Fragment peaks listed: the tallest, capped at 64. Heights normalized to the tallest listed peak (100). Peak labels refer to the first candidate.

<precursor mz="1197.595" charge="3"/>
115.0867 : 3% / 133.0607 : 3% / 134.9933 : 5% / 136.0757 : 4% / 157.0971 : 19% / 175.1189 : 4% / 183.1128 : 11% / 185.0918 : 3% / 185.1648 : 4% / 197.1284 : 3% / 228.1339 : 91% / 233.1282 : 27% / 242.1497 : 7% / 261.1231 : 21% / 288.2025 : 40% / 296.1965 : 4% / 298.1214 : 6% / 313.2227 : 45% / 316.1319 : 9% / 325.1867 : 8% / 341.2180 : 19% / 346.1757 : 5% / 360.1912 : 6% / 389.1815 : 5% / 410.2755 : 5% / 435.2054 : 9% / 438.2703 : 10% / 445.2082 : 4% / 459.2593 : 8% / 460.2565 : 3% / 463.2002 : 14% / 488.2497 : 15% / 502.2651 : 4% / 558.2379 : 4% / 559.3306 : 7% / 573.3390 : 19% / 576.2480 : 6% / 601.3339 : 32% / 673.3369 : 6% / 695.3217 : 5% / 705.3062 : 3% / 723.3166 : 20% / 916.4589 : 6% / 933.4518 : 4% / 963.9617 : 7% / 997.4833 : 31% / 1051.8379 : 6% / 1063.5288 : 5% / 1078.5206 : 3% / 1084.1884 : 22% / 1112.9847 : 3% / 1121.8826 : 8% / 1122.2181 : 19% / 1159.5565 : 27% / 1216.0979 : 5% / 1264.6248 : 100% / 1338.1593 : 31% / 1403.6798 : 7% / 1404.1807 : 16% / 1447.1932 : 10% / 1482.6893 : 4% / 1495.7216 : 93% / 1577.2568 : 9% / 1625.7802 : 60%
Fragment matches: 136.0757 = imm Y, 157.0971 = b2, 175.1189 = y1, 185.0918 = int(PS), 228.1339 = b3, 233.1282 = int(PY-CO), 242.1497 = int(GAL), 261.1231 = int(PY), 288.2025 = y2, 298.1214 = int(PSM-H2O), 313.2227 = a4, 316.1319 = int(PSM), 341.2180 = b4, 410.2755 = a5, 438.2703 = b5, 445.2082 = int(PYPS), 463.2002 = int(PSMF), 559.3306 = y4, 573.3390 = a6, 576.2480 = int(PYPSM), 601.3339 = b6, 673.3369 = int(PSMFPL), 723.3166 = int(PYPSMF), 916.4589 = b9, 963.9617 = y16^2, 1063.5288 = b10, 1121.8826 = y28^3, 1122.2181 = y28^3 isotope, 1159.5565 = y19^2, 1216.0979 = y20^2, 1264.6248 = y21^2, 1338.1593 = y22^2, 1403.6798 = y23^2, 1404.1807 = y23^2 isotope, 1447.1932 = y24^2, 1495.7216 = y25^2, 1577.2568 = y26^2, 1625.7802 = y27^2
Best hit: VGALPYPSMFPLPFFPAFSQSMYPFPDRDLR [almost certain]
Calculated monoisotopic mass: 3589.7567 Da; Cleavages seen: 15 of 30; From protein: Histone-lysine N-methyltransferase MECOM (MECOM, Q03112); Organism: Homo sapiens; Precursor neutral mass: 3589.763 Da

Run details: organism=Homo sapiens. The sample: strain: U2OS; material: cells; extract: SUMO-modified peptides enriched; method: Q Exactive HF, unfractionated; fraction: unfractionated. The protein sample was treated with trypsin for digestion. How were the ions fragmented? By HCD.